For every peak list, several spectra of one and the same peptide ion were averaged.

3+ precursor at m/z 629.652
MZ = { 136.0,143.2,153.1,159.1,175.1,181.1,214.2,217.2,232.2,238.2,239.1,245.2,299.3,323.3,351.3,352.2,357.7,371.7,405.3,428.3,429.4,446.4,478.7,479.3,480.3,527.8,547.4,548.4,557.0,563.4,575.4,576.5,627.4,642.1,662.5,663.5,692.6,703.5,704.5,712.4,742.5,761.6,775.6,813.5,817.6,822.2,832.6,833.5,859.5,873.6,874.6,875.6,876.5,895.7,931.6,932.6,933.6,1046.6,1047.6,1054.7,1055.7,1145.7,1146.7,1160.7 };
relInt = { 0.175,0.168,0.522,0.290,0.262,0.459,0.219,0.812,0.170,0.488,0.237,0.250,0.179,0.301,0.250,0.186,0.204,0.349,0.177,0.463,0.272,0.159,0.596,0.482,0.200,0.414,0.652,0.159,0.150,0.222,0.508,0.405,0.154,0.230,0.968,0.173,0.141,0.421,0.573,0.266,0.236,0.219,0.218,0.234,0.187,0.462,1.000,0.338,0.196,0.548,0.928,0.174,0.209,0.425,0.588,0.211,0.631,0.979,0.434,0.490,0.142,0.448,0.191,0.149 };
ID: PFC[+57.0215]VTHVDVGLDTTAVR (prob. 99%)
Modifications: carbamidomethylation on C3 | Molecular formula: C82H131N23O26S | Bonds covered: 14 of 16
Annotation: 175.1 y(1), 217.2 a(2), 245.2 b(2), 371.7 b(6)^2, 405.3 b(3), 428.3 y(12)^3 or y(4)-H2O, 446.4 y(4), 478.7 b(8)^2, 547.4 y(5), 548.4 y(5) M+1, 557.0 b(10)^2, 642.1 y(12)^2, 662.5 y(6), 663.5 y(6) M+1, 692.6 y(13)^2, 712.4 b(13)-H2O^2, 775.6 y(7), 822.2 y(15)^2, 832.6 y(8), 833.5 y(8) M+1, 895.7 y(16)^2, 931.6 y(9), 932.6 y(9) M+1, 1046.6 y(10), 1047.6 y(10) M+1, 1145.7 y(11), 1146.7 y(11) M+1

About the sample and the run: Sample from Zea mays. Acquired with HCD fragmentation. MS2 resolution: low (0.5 m/z tolerance).